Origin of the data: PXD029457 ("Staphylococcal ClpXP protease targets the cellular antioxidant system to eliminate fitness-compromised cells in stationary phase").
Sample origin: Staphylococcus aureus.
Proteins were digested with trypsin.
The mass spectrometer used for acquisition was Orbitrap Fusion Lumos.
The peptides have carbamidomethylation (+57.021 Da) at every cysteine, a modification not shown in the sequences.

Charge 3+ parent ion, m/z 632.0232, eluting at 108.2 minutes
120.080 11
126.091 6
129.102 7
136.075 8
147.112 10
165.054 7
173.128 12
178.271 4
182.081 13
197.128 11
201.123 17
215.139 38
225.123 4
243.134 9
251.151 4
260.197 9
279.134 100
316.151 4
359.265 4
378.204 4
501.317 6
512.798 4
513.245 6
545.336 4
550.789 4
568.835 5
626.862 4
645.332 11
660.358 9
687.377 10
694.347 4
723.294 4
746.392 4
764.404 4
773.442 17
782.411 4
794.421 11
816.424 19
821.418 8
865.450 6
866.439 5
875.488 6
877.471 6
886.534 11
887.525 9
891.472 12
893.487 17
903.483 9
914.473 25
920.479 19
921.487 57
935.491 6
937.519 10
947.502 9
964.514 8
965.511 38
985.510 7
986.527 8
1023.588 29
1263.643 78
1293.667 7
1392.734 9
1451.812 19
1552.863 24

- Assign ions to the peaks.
  m/z 147.112: y1 +K
m/z 260.197: y2 +I
m/z 359.265: y3 +V
m/z 545.336: y5 +GE
m/z 660.358: y6 +N[+0.9840]
m/z 773.442: y7 +I
m/z 886.534: y8 +L
m/z 1023.588: y9 +H
m/z 568.835: y10^2 +L
m/z 1451.812: y13 +SLD
m/z 1552.863: y14 +T
m/z 243.134: b2 +EI
m/z 129.102: y1-H2O
m/z 225.123: b2-H2O
m/z 215.139: a2
m/z 316.151: internal SLD

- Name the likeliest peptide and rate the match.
  1. EIVTSLDLHLIN[+0.9840]GEVIK (99%)

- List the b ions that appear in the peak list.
  b2.

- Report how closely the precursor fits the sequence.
  A theoretical m/z of 632.0226 puts the error at +1.0 ppm.